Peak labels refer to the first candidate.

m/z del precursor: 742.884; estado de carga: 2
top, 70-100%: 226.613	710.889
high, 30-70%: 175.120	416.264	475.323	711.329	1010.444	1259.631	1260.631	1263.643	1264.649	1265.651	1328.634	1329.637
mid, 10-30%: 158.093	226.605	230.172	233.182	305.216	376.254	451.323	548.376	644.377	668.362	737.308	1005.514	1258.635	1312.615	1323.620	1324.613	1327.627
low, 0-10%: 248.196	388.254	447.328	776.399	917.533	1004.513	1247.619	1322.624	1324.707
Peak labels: y(1) +R 175.120, y(6) 711.329, y(9) +PSD 1010.444, b(1) +(+304.21)-A 376.254, b(2) +V 475.323, y(1)-NH3 158.093, a(2) 447.328, cleaved tag 305.216
Match: (+304.21)-AVPSDGNFSMR
Match confidence: 90%
Other contenders: n/a
Modified residues: a TMTpro tag on the N-terminus; Molecular formula: C57[13C]7H102N16[15N]2O20S; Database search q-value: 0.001; Source protein: Aromatic-L-amino-acid decarboxylase (Ddc, O88533); Species: Mus musculus; Neutral mass: 1483.753 Da

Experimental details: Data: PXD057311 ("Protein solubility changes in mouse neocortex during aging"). This sample is of Mus musculus origin. Conditions of this sample: run type: fraction series; material: neocortex; fraction: basic pH fraction 64. The protease used was trypsin. Mass spectrometer: Orbitrap Exploris 480. Fragmentation method: HCD.